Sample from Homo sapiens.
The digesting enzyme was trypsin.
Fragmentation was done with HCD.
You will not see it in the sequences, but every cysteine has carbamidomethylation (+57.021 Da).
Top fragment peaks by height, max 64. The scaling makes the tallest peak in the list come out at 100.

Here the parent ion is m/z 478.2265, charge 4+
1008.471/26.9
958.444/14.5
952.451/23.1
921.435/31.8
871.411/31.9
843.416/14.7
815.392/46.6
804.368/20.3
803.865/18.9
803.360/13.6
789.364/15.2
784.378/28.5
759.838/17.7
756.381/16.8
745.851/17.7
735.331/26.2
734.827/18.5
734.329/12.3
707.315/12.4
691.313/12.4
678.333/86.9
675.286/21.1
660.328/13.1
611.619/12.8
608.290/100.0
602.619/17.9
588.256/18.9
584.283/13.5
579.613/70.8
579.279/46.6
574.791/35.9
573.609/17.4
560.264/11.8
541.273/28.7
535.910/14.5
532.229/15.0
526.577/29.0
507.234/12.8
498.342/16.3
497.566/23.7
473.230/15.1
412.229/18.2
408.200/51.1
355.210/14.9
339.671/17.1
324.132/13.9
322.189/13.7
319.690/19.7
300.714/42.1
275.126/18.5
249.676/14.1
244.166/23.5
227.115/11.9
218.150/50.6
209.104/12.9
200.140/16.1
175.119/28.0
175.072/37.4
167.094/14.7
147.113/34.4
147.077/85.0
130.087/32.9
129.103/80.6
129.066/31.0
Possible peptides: {"SSSRPCSPVHHHEGHAK": 0.99}
PTMs: only the fixed ones | Formula: C78H120N30O25S | Explained intensity: 56% | Bonds covered: 12 of 16 | Taxon: Homo sapiens | Precursor neutral mass: 1908.877 Da | Stretches of unproven order: S3-C6, P8-V9
Fragment annotation:
608.290: y(16)^3
678.333: y(6)
147.077: a(2)
129.103: y(1)-H2O
579.613: y(15)^3 isotope
408.200: y(7)^2
218.150: y(2)
579.279: y(15)^3
815.392: y(7)
175.072: b(2)
574.791: y(10)^2
147.113: y(1)
130.087: y(1)-NH3
541.273: y(5)
952.451: y(8)
675.286: b(6)
275.126: int(HH)
412.229: y(4)
339.671: y(6)^2
200.140: y(2)-H2O
355.210: y(3)
958.444: b(9)
324.132: int(HEG)
660.328: y(6)-H2O
209.104: int(HA)